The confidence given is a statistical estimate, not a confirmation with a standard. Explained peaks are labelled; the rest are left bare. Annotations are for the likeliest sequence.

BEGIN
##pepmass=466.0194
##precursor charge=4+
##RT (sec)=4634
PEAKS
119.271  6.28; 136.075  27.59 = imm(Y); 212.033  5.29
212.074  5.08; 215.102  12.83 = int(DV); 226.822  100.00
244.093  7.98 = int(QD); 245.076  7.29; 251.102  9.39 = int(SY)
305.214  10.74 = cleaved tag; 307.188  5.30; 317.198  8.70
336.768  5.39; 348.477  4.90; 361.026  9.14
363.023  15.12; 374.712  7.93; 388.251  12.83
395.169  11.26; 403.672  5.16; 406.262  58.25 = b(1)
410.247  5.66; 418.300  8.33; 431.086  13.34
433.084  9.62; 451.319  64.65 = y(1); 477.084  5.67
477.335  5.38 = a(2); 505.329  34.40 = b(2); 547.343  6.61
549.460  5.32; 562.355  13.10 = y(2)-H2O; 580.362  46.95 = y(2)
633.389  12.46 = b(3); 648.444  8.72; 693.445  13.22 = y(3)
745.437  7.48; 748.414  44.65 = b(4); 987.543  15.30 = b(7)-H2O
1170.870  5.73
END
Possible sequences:
* [TMTpro]-TVQDVASYLEK[TMTpro] 99%
Mass error: -0.3 ppm
Explained intensity: 57%
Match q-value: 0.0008
Organism: Bdellovibrio bacteriovorus

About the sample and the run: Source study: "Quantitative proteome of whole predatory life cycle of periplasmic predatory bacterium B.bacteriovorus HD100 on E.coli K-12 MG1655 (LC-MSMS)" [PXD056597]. organism=Bdellovibrio bacteriovorus HD100. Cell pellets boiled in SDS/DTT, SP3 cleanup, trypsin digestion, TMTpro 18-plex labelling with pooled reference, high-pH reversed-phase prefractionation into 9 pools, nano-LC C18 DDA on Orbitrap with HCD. Experimental condition: strain: HD100 and K-12 MG1655; material: cell pellet; genotype: wild type; medium: Ca/HEPES buffer. Proteins were digested with trypsin. Analysis was carried out on Orbitrap Fusion Lumos.